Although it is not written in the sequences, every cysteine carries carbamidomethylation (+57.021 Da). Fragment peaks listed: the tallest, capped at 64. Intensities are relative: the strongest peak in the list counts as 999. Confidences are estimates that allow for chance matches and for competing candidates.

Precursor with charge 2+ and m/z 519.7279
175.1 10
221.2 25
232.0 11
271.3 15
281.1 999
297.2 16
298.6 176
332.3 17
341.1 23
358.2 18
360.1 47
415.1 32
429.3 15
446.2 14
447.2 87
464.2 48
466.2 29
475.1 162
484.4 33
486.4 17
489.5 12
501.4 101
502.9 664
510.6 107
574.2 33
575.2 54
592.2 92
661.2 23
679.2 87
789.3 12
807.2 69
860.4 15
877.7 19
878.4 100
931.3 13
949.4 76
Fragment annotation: 360.1 y(5), 447.2 y(6), 221.2 b(2), 464.2 b(5), 592.2 b(7), 679.2 b(8), 807.2 b(10), 878.4 b(11), 949.4 b(12), 574.2 b(7)-H2O, 661.2 b(8)-H2O, 789.3 b(10)-H2O, 860.4 b(11)-H2O, 510.6 prec-H2O^2
Top candidate: GYGGEGASGAAAA
Conf.: 99%
PTMs: none
Chemical formula: C42H63N13O18
Theoretical neutral mass: 1037.4414 Da
Bond coverage: 7 of 12
Termini: one end was not made by the enzyme
Order taken from the database: G1-Y2, G3-E5, G6-A7, G9-A10

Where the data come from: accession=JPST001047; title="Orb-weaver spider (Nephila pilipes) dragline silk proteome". This sample is of Nephila pilipes origin. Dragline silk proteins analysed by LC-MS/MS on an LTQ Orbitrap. Sample details: material: dragline silk. The digest was prepared with trypsin. Acquisition instrument: LTQ Orbitrap. Fragment masses are of low resolution, good to about 0.5 m/z.